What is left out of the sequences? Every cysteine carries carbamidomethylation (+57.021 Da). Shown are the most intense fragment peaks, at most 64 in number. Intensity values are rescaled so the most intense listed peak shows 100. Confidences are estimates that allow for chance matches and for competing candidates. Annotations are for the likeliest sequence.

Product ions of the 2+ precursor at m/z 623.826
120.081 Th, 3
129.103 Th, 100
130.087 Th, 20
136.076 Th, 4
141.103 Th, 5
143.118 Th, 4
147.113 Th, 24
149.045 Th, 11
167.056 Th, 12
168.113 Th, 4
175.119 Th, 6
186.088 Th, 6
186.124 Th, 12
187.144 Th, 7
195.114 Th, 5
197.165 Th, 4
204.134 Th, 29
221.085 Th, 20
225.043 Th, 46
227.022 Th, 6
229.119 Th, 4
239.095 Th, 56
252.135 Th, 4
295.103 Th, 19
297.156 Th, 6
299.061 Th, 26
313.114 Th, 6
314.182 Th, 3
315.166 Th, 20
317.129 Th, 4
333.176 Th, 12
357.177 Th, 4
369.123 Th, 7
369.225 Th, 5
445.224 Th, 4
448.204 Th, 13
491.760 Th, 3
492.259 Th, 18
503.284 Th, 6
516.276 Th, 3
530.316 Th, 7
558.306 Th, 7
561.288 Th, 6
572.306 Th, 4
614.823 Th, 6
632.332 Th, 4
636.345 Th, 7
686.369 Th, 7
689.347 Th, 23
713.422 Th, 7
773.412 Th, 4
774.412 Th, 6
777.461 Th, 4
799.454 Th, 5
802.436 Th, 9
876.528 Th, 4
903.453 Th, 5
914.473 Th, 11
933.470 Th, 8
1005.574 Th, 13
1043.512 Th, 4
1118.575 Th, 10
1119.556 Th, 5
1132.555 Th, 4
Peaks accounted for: y1-H2O 129.103, y2 204.134, y1 147.113, y7 689.347, y3-H2O 315.166, y1-NH3 130.087, y4 448.204, y3 333.176, b2 186.124, b9 914.473, y8 802.436, y9 933.470, a5 530.316, b5 558.306, b7 686.369, prec-H2O 2+ 614.823, y5 561.288, b3-NH3 297.156, b8 799.454, internal GQM 317.129, b10 1043.512, internal GAID 357.177, b4 445.224, b2-H2O 168.113, b3 314.182
Suggested sequence: KGQMIGAIDEGK
P(correct): 99%
Alternative assignments: nothing close
Mods: none | Molecular formula: C52H91N15O18S | Share of listed intensity explained: 48% | Residues whose order the peaks leave open: K1-G2, G6-A7

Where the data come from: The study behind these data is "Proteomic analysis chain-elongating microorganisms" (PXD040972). A chain-elongating enrichment culture dominated by Clostridium kluyveri was grown in batch bioreactors with ethanol as the only substrate (or with added acetate or butyrate) to test whether the catabolic stoichiometry shifts, for example to direct ethanol-to-hexanoate conversion. Whole-cell shotgun proteomics compared biomass from the inoculum with samples taken at the start of later metabolic phases of the ethanol-only batch, each injected in technical replicate. Sample conditions: organism: Clostridium kluyveri-dominated enrichment culture; material: cell pellet; medium: mineral medium. Peptides were produced with trypsin as the protease. Which instrument and fragmentation? Q Exactive and HCD.